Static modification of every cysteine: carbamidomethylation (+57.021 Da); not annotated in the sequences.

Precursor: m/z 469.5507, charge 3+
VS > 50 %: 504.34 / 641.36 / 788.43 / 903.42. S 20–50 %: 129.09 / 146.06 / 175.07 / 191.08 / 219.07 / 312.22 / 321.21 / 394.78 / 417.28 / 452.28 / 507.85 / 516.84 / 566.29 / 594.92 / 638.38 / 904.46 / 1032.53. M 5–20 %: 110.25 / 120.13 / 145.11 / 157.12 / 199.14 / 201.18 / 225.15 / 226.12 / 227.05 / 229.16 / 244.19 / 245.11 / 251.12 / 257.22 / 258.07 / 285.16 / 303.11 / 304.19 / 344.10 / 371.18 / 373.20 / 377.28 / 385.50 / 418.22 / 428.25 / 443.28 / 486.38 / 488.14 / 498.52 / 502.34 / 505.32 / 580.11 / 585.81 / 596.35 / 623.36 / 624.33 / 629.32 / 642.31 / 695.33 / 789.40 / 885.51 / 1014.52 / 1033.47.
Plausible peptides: {"MSGVEDFHSLER": "near certain"}
Molecular formula: C59H91N17O21S | Monoisotopic mass: 1405.6296 Da | Precursor mass error: +0.5 ppm | Matched intensity: 66% | Cleavages seen: 10 of 11 | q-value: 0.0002 | Precursor neutral mass: 1405.630 Da
What each peak is:
* 120.13 = imm F
* 157.12 = y(1)-H2O
* 175.07 = y(1)
* 191.08 = a(2)
* 201.18 = b(2)-H2O
* 219.07 = b(2)
* 304.19 = y(2)
* 321.21 = y(5) 2+
* 394.78 = y(6) 2+
* 417.28 = y(3)
* 418.22 = y(3) 13C
* 443.28 = b(8)-H2O 2+ or y(7)-H2O 2+
* 452.28 = y(7) 2+ or b(8) 2+
* 504.34 = y(4)
* 505.32 = y(4) 13C
* 516.84 = y(8) 2+
* 566.29 = y(9) 2+
* 585.81 = y(10)-H2O 2+
* 594.92 = y(10) 2+
* 623.36 = y(5)-H2O
* 624.33 = y(5)-NH3
* 629.32 = y(11)-H2O 2+
* 638.38 = y(11) 2+
* 641.36 = y(5)
* 642.31 = y(5) 13C
* 788.43 = y(6)
* 789.40 = y(6) 13C
* 903.42 = y(7) or b(8)
* 1014.52 = y(8)-H2O
* 1032.53 = y(8)
* 1033.47 = y(8) 13C

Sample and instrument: Organisms in this study: Rhizobium sp. Leaf68 and Sphingomonas sp. Leaf257. Peptides were generated by digestion with trypsin. Measured on Orbitrap Fusion (HCD). The fragment scans are low resolution (about ±0.5 m/z).